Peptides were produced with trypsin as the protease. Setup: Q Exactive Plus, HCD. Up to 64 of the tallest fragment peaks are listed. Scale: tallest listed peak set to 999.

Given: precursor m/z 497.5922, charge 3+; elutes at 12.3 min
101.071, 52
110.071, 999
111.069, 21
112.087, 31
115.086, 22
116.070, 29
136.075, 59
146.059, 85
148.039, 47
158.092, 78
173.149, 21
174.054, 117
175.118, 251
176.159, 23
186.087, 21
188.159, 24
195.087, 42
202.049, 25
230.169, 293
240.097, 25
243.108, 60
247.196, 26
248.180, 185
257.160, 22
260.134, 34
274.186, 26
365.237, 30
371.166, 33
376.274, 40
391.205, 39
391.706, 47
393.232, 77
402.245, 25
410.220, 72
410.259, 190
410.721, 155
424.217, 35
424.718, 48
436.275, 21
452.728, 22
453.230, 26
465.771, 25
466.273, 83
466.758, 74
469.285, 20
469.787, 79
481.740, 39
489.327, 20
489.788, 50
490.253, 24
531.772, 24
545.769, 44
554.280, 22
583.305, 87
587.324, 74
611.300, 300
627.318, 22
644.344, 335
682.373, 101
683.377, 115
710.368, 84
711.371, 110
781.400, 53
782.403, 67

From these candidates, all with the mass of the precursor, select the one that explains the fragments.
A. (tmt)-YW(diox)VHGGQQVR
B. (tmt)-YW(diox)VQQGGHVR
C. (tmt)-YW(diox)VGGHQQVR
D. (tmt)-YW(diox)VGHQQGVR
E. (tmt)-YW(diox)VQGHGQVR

Best fit: A

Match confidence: probable, 90%
Fragment annotation:
| m/z | ion |
|---|---|
| 101.07 | immonium Q |
| 110.07 | immonium H |
| 112.09 | immonium R-NH3 |
| 136.08 | immonium Y |
| 158.09 | y1-NH3+ |
| 175.12 | y1+ |
| 186.09 | internal-GQ |
| 195.09 | internal-HG |
| 230.17 | tag ion |
| 243.11 | internal-GGQ |
| 257.16 | y2-NH3+ |
| 274.19 | y2+ |
| 365.24 | a1+ |
| 371.17 | internal-GGQQ |
| 391.21 | y7++ |
| 393.23 | b1+ |
| 402.25 | y3+ |
| 424.22 | b4++ |
| 452.73 | b5++ |
| 583.31 | a2+ |
| 587.32 | y5+ |
| 611.30 | b2+ |
| 627.32 | y6-NH3+ |
| 644.34 | y6+ |
| 682.37 | a3+ |
| 710.37 | b3+ |
| 781.40 | y7+ |